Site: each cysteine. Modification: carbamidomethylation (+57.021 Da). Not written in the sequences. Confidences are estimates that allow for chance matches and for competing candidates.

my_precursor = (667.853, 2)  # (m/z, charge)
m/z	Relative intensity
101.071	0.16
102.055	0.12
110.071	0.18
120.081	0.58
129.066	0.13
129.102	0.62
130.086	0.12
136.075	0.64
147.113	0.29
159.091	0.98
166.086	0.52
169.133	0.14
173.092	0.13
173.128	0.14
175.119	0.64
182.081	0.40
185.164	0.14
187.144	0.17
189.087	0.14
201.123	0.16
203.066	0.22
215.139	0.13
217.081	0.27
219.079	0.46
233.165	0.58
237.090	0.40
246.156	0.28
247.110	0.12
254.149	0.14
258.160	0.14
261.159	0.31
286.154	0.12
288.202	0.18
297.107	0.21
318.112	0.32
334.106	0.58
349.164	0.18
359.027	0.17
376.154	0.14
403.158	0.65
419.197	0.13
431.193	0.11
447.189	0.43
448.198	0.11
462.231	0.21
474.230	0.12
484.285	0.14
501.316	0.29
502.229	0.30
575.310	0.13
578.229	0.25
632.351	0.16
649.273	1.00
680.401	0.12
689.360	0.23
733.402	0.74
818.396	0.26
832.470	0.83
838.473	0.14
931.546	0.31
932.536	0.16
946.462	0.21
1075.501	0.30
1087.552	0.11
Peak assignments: 101.07 [immonium Q]; 136.08 [immonium Y]; 182.08 [y1]; 297.11 [y2]; 484.29 [b4]; 680.40 [b6]; 838.47 [b8]; 1075.50 [y10-H2O]
Sequences that fit:
#1 IKQNPVGTISDY: 0.85
Modifications: none | Chemical formula: C59H95N15O20 | Intensity explained: 11% | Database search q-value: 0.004 | Measured neutral mass: 1333.691 Da | Cleavage: one end was not made by the enzyme | Order not shown by the fragments: I1-N4, P5-V6, G7-T8, I9-S10

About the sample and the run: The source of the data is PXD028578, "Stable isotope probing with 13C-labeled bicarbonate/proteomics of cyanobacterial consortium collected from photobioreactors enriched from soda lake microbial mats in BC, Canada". Sample conditions: organism: cyanobacterial consortium (Candidatus Phormidium alkaliphilum with heterotrophic bacteria); material: cell pellet; treatment: 13C-bicarbonate (2% 13C); setting: stirred photobioreactor, 16:8 h light:dark. Proteins were subjected to digestion with trypsin. Peptides were fragmented with HCD and the spectra were recorded on Q Exactive.